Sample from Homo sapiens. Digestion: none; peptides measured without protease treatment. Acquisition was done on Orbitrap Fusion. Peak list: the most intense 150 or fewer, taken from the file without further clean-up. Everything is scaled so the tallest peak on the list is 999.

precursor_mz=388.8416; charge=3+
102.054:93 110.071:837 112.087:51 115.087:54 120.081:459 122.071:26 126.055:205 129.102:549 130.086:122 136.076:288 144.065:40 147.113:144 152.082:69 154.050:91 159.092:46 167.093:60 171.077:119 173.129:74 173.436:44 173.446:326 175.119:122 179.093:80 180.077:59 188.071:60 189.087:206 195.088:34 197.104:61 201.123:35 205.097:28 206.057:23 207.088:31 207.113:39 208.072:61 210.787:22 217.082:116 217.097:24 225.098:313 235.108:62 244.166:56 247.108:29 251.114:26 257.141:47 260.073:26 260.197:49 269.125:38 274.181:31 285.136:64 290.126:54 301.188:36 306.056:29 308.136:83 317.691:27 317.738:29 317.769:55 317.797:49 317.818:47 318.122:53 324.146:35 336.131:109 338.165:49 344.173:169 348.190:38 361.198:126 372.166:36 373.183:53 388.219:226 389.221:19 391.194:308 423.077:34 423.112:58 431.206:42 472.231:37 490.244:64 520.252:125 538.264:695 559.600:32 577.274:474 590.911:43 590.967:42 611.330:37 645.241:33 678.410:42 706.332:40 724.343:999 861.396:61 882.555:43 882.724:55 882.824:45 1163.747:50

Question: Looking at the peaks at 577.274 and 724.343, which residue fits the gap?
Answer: Between the peaks lies a gap of 147.069, matching phenylalanine (F), for which the residue mass is 147.068.

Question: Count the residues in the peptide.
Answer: The peptide has 9 residues.

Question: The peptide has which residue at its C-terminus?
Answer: Residue: tryptophan (W).

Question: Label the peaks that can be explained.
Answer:
m/z 102.054: imm. E
m/z 110.071: imm. H
m/z 112.087: imm. R-NH3
m/z 120.081: imm. F
m/z 159.092: imm. W
m/z 189.087: a2
m/z 205.097: y1
m/z 217.082: b2
m/z 344.173: y2-NH3
m/z 361.198: y2
m/z 372.166: internal SHF
m/z 373.183: internal SER
m/z 431.206: y6²⁺
m/z 472.231: y3-H2O
m/z 490.244: y3
m/z 520.252: internal FSER
m/z 577.274: y4
m/z 706.332: y5-H2O
m/z 724.343: y5
m/z 861.396: y6

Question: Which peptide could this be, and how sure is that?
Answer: SESHFSERW 99%

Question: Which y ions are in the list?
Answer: y1, y2, y3, y4, y5 and y6.